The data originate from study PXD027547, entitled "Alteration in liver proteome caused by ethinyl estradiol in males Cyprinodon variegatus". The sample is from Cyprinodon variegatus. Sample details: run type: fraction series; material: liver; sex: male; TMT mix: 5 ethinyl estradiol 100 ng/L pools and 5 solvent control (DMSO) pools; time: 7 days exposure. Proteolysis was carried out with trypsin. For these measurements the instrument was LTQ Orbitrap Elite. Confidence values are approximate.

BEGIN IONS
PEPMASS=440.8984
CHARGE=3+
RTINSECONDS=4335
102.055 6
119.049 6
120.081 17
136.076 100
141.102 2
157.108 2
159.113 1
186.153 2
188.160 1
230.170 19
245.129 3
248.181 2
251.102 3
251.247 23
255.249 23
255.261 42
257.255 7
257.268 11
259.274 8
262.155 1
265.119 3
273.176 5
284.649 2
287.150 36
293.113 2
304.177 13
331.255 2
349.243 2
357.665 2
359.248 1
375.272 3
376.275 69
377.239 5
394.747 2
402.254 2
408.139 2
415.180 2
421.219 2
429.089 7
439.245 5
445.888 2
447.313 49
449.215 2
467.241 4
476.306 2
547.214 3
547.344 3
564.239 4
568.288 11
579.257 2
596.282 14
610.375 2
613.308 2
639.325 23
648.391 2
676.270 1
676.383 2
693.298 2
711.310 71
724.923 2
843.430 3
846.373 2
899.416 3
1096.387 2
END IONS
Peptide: FRYEDYAK[+229.1629]
Conf.: 0.99
Elemental formula: C59[13C]4H90N13[15N]O17; Backbone bonds with an ion: 6 of 7; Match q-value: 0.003; Order taken from the database: F1-R2
Labelled peaks: y1 (376.275), y2 (447.313), y3 (610.375), b2 (304.177), b3 (467.241), b4 (596.282), b5 (711.310), y1-NH3 (359.248), b2-NH3 (287.150), b4-NH3 (579.257), b5-H2O (693.298), a3 (439.245), a4 (568.288), internal YE-CO (265.119), internal YE (293.113), internal YED (408.139), internal RYE (449.215), internal RYED (564.239), imm E (102.055), imm F (120.081), imm Y (136.076), whole tag (230.170)